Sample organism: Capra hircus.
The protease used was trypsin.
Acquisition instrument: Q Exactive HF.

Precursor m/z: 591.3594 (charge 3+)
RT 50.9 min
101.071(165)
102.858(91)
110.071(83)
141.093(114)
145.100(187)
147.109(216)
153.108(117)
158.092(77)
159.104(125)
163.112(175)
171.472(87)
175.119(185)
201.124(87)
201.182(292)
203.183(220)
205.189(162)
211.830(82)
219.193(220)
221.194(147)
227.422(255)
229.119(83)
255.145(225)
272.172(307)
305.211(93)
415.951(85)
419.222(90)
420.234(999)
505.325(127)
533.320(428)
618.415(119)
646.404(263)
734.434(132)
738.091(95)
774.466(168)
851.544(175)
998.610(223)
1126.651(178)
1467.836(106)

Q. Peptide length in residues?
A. It contains 9 residues.

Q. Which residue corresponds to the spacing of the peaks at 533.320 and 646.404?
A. Gap 113.084: leucine or isoleucine (L/I), residue mass 113.084.

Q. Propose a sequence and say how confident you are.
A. [iTRAQ8plex]-DLLQFFK[iTRAQ8plex]PR, probability 0.99

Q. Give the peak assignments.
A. 420.234 is b1; 533.320 is b2; 272.172 is y2; 646.404 is b3; 255.145 is y2-NH3; 998.610 is y5; 175.119 is y1; 1126.651 is y6; 851.544 is y4; 774.466 is b4; 101.071 is imm(Q); 505.325 is a2; 618.415 is a3; 305.211 is cleaved tag; 158.092 is y1-NH3

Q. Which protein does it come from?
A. Ubiquitin carboxyl-terminal hydrolase 7 (USP7, A0A452FY23), residues 864 to 872; it is shared, with other genes numbering 2.

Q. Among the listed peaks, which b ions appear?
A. b1, b2, b3 and b4.

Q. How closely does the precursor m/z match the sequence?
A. Computed m/z 591.3608, giving -2.4 ppm error.